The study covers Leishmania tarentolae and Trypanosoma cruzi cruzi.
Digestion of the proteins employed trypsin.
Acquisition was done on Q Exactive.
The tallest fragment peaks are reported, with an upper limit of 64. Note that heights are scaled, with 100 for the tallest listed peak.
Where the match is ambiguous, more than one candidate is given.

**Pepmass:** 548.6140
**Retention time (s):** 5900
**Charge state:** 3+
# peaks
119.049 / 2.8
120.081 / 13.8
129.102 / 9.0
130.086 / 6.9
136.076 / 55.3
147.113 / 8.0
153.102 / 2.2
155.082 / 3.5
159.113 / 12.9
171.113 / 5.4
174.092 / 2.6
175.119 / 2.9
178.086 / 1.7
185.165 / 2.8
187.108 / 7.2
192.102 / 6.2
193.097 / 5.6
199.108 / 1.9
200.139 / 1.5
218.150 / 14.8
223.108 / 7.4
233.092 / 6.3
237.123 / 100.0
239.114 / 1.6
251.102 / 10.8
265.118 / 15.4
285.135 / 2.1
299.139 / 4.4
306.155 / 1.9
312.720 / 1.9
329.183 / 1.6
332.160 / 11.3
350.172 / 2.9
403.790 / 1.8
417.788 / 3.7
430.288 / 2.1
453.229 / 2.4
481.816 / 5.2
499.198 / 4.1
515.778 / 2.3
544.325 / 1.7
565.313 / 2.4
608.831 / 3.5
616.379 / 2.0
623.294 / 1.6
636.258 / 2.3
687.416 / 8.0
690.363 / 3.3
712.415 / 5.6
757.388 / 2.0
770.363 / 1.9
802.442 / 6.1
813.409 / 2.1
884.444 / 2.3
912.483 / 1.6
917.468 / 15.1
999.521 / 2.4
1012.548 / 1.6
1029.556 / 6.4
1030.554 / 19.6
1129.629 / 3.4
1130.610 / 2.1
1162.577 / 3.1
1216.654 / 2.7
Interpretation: TYYSVLDDARIEAK
Confidence in the match: 99%
PTMs: none
Chemical formula: C73H114N18O25
Mass error: -0.0 ppm
Share of listed intensity explained: 74%
Protein's organism: Leishmania tarentolae
Measured neutral mass: 1642.820 Da
Residues the ladder does not order: T1-Y2, R10-E12
Marked peaks:
a2	237.123
Imm-Y	136.076
y9	1030.554
b2	265.118
y8	917.468
y2	218.150
internal-SV-CO	159.113
internal-YSV-H2O	332.160
internal-YS	251.102
y1-H2O	129.102
y1	147.113
y6	687.416
internal-YS-CO	223.108
internal-SV	187.108
y1-NH3	130.086
internal-YS-H2O	233.092
y7	802.442
y11++	608.831
y10	1129.629
y12++	690.363
internal-YSV	350.172
y11	1216.654
y10++	565.313
y9++	515.778
y5	616.379
y9-H2O	1012.548
y3-H2O	329.183
y2-H2O	200.139